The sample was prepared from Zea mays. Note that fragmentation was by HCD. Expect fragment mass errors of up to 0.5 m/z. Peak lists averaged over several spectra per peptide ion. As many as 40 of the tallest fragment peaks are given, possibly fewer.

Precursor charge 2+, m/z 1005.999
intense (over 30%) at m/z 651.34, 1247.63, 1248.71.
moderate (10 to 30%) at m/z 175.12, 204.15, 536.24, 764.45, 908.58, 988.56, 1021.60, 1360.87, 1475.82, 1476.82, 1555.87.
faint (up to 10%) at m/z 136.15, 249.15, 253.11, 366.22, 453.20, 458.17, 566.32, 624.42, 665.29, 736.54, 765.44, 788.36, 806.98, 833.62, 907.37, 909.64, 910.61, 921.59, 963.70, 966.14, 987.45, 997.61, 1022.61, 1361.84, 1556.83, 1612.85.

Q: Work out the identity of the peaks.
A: 175.12 y1; 253.11 b3-NH3; 536.24 b5; 651.34 b6; 736.54 a7; 764.45 b7; 765.44 b7 13C; 806.98 y14++; 907.37 y16++; 1021.60 y9; 1022.61 y9 13C; 1247.63 y11; 1248.71 y11 13C; 1360.87 y12; 1361.84 y12 13C; 1475.82 y13; 1476.82 y13 13C; 1612.85 y14

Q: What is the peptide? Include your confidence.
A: VVAEHDLPETSSC[Carbamidomethyl]QAIVR
How sure: 0.99